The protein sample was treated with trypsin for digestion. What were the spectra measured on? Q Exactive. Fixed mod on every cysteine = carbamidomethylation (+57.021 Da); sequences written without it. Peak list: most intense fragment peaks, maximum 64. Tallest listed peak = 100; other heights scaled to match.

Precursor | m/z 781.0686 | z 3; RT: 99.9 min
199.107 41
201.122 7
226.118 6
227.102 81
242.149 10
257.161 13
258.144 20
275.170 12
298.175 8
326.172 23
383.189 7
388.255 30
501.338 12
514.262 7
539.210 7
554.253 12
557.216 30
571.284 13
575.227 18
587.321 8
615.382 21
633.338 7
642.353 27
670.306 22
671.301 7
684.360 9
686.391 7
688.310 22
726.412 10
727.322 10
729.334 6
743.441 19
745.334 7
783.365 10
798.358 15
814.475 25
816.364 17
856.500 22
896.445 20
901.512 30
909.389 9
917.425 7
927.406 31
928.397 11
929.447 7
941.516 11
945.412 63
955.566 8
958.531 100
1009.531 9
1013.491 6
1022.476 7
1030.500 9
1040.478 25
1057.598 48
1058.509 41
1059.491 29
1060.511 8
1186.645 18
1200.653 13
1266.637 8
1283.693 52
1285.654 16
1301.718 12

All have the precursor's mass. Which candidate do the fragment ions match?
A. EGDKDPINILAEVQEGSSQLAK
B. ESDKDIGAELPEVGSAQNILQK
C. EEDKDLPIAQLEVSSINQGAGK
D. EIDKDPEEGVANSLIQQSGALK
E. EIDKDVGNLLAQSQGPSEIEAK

B, peptide ESDKDIGAELPEVGSAQNILQK.

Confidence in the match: 0.99
Marked peaks:
* 199.107 = internal PE-CO
* 227.102 = internal PE
* 242.149 = internal LQ
* 257.161 = y2-H2O
* 258.144 = y2-NH3
* 275.170 = y2
* 326.172 = internal PEV
* 383.189 = internal PEVG
* 388.255 = y3
* 501.338 = y4
* 557.216 = b5-H2O
* 575.227 = b5
* 615.382 = y5
* 633.338 = y12-H2O^2+
* 642.353 = y12^2+
* 670.306 = b6-H2O
* 688.310 = b6
* 726.412 = y6-NH3
* 727.322 = b7-H2O
* 743.441 = y6
* 745.334 = b7
* 798.358 = b8-H2O
* 814.475 = y7
* 816.364 = b8
* 901.512 = y8
* 917.425 = a9
* 927.406 = b9-H2O
* 928.397 = b9-NH3
* 945.412 = b9
* 958.531 = y9
* 1030.500 = a10
* 1040.478 = b10-H2O
* 1057.598 = y10
* 1058.509 = b10
* 1186.645 = y11
* 1283.693 = y12